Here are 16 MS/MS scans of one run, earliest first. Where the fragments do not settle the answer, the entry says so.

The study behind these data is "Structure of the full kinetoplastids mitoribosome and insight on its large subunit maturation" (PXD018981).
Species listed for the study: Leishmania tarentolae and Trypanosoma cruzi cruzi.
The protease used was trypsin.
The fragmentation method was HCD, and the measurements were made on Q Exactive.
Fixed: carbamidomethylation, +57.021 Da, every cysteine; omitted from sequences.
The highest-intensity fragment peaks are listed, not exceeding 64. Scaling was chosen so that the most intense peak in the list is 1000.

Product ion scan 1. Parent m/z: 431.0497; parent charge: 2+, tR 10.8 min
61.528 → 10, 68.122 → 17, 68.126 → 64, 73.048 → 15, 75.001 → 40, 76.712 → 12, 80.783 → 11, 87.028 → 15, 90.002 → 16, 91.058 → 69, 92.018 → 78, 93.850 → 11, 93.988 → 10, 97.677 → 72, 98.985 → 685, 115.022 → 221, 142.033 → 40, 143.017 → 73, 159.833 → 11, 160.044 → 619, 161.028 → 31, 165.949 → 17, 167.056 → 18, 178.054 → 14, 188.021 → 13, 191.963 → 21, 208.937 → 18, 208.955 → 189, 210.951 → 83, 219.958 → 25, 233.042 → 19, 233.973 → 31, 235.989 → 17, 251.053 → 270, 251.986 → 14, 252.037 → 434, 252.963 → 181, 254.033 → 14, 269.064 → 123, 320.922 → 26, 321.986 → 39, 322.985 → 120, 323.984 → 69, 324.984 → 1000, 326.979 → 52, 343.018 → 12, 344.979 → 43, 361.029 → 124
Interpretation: unknown
Precursor neutral mass: 860.085 Da

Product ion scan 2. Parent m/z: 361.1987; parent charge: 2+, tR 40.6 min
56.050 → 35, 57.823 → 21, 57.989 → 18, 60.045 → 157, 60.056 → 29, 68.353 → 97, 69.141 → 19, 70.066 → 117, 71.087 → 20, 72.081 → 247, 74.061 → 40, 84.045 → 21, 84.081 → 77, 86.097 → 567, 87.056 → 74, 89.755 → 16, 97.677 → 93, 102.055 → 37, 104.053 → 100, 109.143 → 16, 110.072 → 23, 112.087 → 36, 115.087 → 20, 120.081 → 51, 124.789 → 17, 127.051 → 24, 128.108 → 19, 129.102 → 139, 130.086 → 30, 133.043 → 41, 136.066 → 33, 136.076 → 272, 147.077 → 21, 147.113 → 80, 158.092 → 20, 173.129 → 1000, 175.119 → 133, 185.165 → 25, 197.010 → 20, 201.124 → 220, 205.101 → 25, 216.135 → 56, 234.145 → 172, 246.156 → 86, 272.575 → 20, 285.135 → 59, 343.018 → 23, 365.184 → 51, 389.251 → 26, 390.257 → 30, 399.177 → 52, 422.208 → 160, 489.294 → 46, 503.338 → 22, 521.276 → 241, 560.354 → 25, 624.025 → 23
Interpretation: SLVGMSK
Estimated probability: 90%
PTMs: none
Elemental formula: C30H56N8O10S
Cleavages seen: 5 of 6
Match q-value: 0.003
Precursor neutral mass: 720.383 Da
Fragment ions: {"a1": 60.045, "immonium V": 72.081, "immonium K-NH3": 84.081, "immonium L/I": 86.097, "immonium M": 104.053, "y1-H2O": 129.102, "y1-NH3": 130.086, "y1": 147.113, "a2": 173.129, "b2": 201.124, "y2-H2O": 216.135, "y2": 234.145, "y3": 365.184, "y4": 422.208, "y5": 521.276}

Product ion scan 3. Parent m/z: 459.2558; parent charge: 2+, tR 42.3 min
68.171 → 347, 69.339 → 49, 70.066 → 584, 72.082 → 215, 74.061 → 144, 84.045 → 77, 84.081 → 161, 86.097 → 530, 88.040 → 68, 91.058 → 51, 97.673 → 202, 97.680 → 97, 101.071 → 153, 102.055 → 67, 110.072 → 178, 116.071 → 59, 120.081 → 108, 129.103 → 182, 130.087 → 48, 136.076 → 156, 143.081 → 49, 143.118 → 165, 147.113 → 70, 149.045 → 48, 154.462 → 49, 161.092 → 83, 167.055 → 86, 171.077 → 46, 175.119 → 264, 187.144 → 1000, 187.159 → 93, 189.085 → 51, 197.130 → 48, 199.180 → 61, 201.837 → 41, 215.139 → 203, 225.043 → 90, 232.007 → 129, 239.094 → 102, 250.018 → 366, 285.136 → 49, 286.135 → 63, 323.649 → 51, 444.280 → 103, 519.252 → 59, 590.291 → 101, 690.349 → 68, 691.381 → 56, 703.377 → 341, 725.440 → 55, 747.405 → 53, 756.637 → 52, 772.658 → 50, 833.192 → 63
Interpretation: TILANTER
Estimated probability: 75%
Precursor neutral mass: 916.497 Da
Fragment ions: {"a1": 74.061, "immonium E-H2O": 84.045, "immonium L/I": 86.097, "immonium E": 102.055, "y1": 175.119, "a2": 187.144, "b2-H2O": 197.130, "b2": 215.139, "y4": 519.252, "y5": 590.291, "y6": 703.377}

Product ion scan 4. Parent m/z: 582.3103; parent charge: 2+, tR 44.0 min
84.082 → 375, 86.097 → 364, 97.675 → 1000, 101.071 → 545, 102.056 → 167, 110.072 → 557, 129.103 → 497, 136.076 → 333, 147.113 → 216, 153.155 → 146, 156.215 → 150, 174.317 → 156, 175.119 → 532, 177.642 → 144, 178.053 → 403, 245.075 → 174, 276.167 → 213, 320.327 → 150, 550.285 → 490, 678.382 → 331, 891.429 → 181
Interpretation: no peptide assigned
Precursor neutral mass: 1162.606 Da

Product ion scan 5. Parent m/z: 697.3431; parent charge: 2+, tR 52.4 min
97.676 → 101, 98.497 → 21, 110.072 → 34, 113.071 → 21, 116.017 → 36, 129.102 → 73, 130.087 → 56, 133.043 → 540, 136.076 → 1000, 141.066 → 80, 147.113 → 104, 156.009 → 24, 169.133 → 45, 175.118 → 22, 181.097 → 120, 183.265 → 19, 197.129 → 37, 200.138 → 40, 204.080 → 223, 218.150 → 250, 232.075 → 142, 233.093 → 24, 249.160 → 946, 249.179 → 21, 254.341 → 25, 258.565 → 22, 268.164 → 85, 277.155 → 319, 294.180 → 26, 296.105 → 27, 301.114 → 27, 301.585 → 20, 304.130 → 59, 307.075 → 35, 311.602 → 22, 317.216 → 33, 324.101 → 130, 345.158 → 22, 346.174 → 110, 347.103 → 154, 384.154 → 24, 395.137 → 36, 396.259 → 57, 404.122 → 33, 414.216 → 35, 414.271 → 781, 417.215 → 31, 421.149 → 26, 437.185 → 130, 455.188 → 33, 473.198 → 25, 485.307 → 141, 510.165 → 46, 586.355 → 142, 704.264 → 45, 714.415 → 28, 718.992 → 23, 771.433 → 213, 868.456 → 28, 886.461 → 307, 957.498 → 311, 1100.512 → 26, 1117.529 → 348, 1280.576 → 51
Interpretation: unknown
Precursor neutral mass: 1392.672 Da

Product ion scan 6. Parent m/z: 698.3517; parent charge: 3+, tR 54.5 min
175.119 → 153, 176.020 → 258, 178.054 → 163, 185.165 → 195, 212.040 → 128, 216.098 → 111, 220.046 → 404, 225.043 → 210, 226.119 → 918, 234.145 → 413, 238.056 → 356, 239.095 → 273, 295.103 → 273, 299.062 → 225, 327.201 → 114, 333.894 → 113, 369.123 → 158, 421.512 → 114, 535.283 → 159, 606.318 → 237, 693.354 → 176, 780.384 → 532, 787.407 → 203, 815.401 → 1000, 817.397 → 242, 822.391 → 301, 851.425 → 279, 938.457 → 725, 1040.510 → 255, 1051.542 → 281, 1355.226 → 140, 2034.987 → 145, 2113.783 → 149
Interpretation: unidentified
Precursor neutral mass: 2092.033 Da
Part of the spectrum fits: TRGGEVSQPQISASSAATTSR, 3+, precursor 697.69. Ions: y1 175.119, y5 535.283, y6 606.318, y7 693.354, y8 780.384, b8 815.401, y9 851.425, y10 938.457, b10 1040.510, y11 1051.542

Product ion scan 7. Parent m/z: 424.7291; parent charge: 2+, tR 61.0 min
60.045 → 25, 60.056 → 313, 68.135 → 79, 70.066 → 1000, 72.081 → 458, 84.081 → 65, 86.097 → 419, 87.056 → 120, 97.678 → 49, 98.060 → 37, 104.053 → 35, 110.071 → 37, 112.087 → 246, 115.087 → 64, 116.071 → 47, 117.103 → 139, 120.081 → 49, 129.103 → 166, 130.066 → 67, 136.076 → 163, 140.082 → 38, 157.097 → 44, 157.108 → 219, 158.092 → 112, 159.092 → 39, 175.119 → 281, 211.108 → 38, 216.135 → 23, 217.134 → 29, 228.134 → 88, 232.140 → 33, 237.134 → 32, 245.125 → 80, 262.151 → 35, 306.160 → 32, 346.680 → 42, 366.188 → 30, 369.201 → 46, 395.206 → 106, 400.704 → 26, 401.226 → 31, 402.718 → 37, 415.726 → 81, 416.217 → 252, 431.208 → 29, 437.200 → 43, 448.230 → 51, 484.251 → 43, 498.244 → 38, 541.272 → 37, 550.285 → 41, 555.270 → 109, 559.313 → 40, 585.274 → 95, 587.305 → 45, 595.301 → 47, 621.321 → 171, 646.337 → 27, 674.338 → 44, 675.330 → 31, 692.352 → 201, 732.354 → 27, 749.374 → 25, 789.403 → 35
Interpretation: VQALMMR
Estimated probability: 95%
PTMs: none
Elemental formula: C35H65N11O9S2
Cleavages seen: 6 of 6
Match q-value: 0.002
Protein match: DNA photolyase, putative (LtaPh_0903600, A0A640K9A1)
Location: 498-504
Species: Leishmania tarentolae
Precursor neutral mass: 847.444 Da
Fragment ions: {"immonium V": 72.081, "immonium L/I": 86.097, "immonium M": 104.053, "immonium R-NH3": 112.087, "y1-H2O": 157.108, "y1-NH3": 158.092, "y1": 175.119, "b2-NH3": 211.108, "b2": 228.134, "y2": 306.160, "prec-H2O++": 415.726, "prec-NH3++": 416.217, "y3": 437.200, "y4": 550.285, "y5": 621.321, "a6": 646.337, "b6": 674.338, "y6-NH3": 732.354, "y6": 749.374}

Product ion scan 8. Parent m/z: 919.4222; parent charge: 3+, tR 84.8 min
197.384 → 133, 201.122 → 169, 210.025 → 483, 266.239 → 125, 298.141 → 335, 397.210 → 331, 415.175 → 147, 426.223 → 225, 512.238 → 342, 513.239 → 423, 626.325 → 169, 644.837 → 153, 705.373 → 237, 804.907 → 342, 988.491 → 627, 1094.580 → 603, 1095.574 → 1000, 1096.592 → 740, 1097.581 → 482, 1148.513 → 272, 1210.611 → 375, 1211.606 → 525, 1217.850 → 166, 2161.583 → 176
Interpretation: no reliable match
Precursor neutral mass: 2755.245 Da

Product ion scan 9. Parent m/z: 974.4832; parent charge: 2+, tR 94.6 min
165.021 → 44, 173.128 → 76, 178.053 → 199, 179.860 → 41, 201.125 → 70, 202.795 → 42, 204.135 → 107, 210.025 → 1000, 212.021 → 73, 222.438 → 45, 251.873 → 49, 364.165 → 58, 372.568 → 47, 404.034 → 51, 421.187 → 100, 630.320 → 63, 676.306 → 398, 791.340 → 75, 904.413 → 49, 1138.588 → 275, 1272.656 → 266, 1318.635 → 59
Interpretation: none found
Precursor neutral mass: 1946.952 Da

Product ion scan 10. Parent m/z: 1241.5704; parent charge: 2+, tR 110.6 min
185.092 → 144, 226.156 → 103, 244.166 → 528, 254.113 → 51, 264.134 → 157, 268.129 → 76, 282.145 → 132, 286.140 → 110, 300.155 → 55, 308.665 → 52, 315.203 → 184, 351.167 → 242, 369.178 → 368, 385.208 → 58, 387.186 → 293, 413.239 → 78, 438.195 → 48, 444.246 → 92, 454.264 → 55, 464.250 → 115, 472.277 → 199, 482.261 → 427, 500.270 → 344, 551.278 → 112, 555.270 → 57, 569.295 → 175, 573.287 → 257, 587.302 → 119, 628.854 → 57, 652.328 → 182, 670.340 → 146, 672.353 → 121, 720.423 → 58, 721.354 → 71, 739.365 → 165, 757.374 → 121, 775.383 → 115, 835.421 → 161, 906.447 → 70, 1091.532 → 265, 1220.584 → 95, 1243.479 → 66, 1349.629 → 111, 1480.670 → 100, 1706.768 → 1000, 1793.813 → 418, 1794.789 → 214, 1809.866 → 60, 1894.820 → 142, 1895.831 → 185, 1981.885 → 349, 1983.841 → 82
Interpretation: none found
Precursor neutral mass: 2481.126 Da
Part of the spectrum fits: SPTTLSTSPEMEEGQAYVEEAPK, 2+, precursor 1241.07. Ions: b2 185.092, y2 244.166, b3 286.140, y3 315.203, b4 387.186, y4 444.246, b5 500.270, y5 573.287, b6 587.302, y6 672.353, b8 775.383, y7 835.421, y10 1091.532, y11 1220.584, y12 1349.629, y13 1480.670, y15 1706.768

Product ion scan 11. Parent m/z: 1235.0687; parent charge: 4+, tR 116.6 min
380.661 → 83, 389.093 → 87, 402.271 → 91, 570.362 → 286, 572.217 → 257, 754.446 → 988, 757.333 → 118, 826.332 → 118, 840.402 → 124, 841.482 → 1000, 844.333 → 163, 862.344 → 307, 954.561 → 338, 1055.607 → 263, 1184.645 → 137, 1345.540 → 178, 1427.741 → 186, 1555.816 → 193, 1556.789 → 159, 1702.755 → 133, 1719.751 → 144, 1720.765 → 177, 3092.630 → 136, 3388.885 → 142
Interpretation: no reliable match
Precursor neutral mass: 4936.246 Da

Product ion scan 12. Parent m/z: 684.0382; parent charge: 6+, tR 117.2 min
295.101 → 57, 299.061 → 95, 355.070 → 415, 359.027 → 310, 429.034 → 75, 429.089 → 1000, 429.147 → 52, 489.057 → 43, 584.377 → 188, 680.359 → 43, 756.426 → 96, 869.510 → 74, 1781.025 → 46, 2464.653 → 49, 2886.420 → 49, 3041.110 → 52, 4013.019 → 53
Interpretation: not identified
Precursor neutral mass: 4098.186 Da

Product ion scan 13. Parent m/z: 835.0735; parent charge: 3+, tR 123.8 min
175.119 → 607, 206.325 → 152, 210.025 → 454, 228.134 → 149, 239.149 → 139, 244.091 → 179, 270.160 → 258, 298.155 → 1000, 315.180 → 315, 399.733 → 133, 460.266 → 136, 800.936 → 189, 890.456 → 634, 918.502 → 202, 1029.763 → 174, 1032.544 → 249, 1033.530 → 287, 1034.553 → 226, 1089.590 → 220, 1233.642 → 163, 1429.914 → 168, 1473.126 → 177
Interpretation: no reliable match
Precursor neutral mass: 2502.199 Da

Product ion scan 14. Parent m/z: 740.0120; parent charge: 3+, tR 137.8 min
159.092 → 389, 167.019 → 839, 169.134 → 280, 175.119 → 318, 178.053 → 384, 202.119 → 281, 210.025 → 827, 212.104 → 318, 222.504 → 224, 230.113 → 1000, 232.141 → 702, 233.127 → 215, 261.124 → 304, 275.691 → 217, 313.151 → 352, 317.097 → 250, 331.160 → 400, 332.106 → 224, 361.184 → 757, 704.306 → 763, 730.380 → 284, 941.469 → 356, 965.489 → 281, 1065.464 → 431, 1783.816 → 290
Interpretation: unidentified
Precursor neutral mass: 2217.014 Da

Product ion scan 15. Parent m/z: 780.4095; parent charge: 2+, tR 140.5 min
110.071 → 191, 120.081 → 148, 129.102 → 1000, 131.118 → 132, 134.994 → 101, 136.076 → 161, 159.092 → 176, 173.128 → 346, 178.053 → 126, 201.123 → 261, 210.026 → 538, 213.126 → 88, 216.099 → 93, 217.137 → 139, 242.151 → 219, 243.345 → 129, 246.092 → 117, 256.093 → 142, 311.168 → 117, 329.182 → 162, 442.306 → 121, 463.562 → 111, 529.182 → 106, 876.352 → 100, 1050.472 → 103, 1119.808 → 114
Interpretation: none found
Precursor neutral mass: 1558.804 Da

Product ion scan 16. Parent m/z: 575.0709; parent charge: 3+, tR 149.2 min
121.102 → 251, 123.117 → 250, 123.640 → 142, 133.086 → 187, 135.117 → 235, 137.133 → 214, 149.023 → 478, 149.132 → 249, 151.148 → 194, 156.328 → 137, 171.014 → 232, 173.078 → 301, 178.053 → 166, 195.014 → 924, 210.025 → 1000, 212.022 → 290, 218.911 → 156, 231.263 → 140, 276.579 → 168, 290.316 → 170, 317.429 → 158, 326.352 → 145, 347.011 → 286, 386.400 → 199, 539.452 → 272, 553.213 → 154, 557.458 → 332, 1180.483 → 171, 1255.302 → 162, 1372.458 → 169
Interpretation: no peptide assigned
Precursor neutral mass: 1722.191 Da